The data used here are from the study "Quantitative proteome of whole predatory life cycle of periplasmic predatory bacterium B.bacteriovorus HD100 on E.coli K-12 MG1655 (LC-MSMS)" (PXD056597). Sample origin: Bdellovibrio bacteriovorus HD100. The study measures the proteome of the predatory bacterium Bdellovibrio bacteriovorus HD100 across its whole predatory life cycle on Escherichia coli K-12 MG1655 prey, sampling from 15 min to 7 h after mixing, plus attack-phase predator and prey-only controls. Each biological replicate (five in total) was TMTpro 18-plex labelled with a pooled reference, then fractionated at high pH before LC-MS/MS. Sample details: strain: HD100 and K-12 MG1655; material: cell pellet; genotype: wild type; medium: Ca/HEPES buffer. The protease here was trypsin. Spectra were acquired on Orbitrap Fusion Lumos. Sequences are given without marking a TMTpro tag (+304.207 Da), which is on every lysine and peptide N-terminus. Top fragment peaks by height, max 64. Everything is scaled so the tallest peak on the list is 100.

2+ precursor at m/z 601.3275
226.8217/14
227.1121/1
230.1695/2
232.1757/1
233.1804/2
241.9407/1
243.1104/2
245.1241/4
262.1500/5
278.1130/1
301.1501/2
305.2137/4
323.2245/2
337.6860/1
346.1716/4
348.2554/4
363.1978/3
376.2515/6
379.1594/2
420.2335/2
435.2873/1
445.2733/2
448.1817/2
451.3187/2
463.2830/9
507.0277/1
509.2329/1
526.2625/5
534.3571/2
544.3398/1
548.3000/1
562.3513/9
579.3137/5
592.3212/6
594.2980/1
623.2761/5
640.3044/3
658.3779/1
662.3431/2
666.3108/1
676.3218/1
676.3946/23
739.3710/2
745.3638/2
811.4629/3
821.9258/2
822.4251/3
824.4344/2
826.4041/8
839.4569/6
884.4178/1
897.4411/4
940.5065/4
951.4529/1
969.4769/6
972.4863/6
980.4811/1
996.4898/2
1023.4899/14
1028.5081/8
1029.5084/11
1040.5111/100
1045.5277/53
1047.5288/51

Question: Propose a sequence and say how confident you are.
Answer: ASVNYTSR
Confidence: 99%

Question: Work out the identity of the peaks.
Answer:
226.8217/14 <none>
227.1121/1 <none>
230.1695/2 <none>
232.1757/1 <none>
233.1804/2 <none>
241.9407/1 <none>
243.1104/2 <none>
245.1241/4 <y2-NH3+>
262.1500/5 <y2+>
278.1130/1 <none>
301.1501/2 <int SVN>
305.2137/4 <tag ion>
323.2245/2 <none>
337.6860/1 <none>
346.1716/4 <y3-NH3+>
348.2554/4 <a1+>
363.1978/3 <y3+>
376.2515/6 <b1+>
379.1594/2 <int NYT>
420.2335/2 <none>
435.2873/1 <a2+>
445.2733/2 <b2-H2O+>
448.1817/2 <none>
451.3187/2 <none>
463.2830/9 <b2+>
507.0277/1 <none>
509.2329/1 <y4-NH3+>
526.2625/5 <y4+>
534.3571/2 <a3+>
544.3398/1 <b3-H2O+>
548.3000/1 <none>
562.3513/9 <b3+>
579.3137/5 <none>
592.3212/6 <prec-H2O++>
594.2980/1 <none>
623.2761/5 <y5-NH3+>
640.3044/3 <y5+>
658.3779/1 <b4-H2O+>
662.3431/2 <none>
666.3108/1 <none>
676.3218/1 <none>
676.3946/23 <b4+>
739.3710/2 <y6+>
745.3638/2 <none>
811.4629/3 <a5+>
821.9258/2 <none>
822.4251/3 <b5-NH3+>
824.4344/2 <none>
826.4041/8 <y7+>
839.4569/6 <b5+>
884.4178/1 <none>
897.4411/4 <none>
940.5065/4 <b6+>
951.4529/1 <none>
969.4769/6 <none>
972.4863/6 <none>
980.4811/1 <none>
996.4898/2 <none>
1023.4899/14 <none>
1028.5081/8 <none>
1029.5084/11 <none>
1040.5111/100 <none>
1045.5277/53 <none>
1047.5288/51 <none>